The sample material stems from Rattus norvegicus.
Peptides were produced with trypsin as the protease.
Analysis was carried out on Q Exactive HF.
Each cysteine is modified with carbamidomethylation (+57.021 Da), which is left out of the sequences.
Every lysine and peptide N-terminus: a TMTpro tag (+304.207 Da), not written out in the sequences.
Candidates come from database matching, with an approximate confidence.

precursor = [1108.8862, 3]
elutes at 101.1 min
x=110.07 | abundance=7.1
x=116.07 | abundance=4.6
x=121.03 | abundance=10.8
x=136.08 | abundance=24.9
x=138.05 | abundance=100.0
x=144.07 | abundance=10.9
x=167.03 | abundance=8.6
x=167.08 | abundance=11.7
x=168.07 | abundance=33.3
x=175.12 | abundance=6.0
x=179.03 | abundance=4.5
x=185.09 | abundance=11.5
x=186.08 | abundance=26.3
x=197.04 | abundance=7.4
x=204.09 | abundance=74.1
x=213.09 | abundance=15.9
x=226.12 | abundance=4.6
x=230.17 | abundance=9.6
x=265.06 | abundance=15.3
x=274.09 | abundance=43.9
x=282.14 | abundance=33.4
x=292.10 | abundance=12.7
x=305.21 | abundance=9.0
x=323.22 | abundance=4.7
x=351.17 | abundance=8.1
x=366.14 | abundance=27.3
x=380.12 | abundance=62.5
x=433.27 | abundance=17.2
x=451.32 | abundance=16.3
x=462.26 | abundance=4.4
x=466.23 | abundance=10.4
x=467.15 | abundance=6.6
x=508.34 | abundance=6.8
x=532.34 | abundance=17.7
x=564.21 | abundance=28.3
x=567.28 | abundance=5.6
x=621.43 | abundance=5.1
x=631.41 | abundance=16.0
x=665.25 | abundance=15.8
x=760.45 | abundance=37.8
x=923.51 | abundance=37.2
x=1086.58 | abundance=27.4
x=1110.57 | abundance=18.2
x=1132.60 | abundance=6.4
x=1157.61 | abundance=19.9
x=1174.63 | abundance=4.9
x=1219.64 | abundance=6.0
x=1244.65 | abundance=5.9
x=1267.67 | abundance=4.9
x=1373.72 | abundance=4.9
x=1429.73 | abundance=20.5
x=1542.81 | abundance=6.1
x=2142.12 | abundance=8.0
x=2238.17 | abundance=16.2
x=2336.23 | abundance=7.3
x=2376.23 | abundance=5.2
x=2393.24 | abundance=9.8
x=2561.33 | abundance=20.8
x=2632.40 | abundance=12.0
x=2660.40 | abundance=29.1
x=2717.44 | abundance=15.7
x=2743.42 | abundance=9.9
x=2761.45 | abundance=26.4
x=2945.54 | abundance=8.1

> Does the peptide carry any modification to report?
Yes. The peptide carries the following: phosphorylation on S28.

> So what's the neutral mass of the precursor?
It comes to 3323.637 Da, via (m/z − 1.00728) × 3.

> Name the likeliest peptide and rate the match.
QVVEYYASQGISPGAPRPSTPAVTPSPS(ph)P
Estimated confidence: almost certain

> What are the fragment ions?
y1 116.07
imm. Y 136.08
y2-H3PO4 185.09
PGA internal 226.12
y2-H2O 265.06
y3-H3PO4 282.14
intact tag 305.21
y3 380.12
b1 433.27
y5-H3PO4 466.23
y4 467.15
b2 532.34
y5 564.21
y6-H3PO4 567.28
b3 631.41
y6 665.25
b4 760.45
b5 923.51
b6 1086.58
b7 1157.61
b8 1244.65
b10 1429.73
b11 1542.81
b20-NH3 2376.23
b20 2393.24
b22 2561.33
a23 2632.40
b23 2660.40
b24-H2O 2743.42
b24 2761.45
b26 2945.54

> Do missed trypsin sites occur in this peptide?
No missed sites.

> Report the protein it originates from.
Copine-6 (Cpne6, A6KH05), residues 529 to 557.

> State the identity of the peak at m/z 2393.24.
The peak at m/z 2393.24 belongs to b20, i.e. the first 20 residues (QVVEYYASQGISPGAPRPST), charge 1+.